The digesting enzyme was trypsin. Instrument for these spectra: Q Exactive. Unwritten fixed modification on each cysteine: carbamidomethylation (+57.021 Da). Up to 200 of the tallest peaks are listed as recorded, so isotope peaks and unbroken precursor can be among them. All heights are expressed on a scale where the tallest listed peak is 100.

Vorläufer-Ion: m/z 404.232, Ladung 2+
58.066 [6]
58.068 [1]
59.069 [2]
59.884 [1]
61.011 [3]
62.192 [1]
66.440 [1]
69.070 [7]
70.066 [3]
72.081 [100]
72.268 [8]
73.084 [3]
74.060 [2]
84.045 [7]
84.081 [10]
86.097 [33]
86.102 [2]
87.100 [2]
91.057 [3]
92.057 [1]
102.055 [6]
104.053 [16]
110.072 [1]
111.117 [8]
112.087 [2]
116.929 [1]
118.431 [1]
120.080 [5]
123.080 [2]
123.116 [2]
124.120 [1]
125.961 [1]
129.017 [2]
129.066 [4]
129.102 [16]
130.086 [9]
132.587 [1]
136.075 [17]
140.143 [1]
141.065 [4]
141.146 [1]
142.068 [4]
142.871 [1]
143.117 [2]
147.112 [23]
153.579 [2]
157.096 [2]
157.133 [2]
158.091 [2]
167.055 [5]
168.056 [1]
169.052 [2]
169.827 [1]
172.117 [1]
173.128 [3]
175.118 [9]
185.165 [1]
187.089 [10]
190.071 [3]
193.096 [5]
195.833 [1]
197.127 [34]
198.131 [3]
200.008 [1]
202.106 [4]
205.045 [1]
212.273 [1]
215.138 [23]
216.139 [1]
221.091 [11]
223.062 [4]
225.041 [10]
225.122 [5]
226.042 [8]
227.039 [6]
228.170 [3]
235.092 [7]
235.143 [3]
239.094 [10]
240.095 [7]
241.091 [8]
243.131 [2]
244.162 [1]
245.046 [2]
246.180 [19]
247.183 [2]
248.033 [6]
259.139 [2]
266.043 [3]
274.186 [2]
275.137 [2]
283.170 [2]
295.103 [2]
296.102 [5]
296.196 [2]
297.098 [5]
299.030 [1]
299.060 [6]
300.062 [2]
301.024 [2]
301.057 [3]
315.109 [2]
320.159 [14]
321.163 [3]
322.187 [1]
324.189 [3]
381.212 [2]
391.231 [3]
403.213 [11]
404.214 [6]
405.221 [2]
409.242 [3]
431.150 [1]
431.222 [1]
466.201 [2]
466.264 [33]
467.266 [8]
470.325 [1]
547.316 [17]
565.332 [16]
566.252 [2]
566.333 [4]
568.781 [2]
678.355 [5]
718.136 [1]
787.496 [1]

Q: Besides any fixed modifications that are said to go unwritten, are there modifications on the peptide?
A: No, nothing to report.

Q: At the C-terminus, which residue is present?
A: That is lysine (K).

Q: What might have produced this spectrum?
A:
1) ELVGYVK [near certain]

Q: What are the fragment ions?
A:
72.081,Imm-V
86.097,Imm-L/I
466.264,y4
215.138,a2
147.112,y1
246.180,y2
136.075,Imm-Y
129.102,y1-H2O
565.332,y5
320.159,internal-VGY
221.091,internal-GY
84.081,Imm-K-NH3
130.086,y1-NH3
467.266,y4 iso1
84.045,Imm-E-H2O
102.055,a1
225.122,b2-H2O
193.096,internal-GY-CO
566.333,y5 iso1
324.189,b3-H2O
409.242,y3
321.163,internal-VGY iso1
228.170,y2-H2O
391.231,y3-H2O
73.084,Imm-V iso1
243.131,b2
157.096,internal-VG
283.170,y5^2
381.212,b4-H2O
247.183,y2 iso1
87.100,Imm-L/I iso1
216.139,a2 iso1

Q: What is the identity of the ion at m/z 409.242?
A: Peak m/z 409.242 -> y3: the last 3 residues (YVK), charge 1+.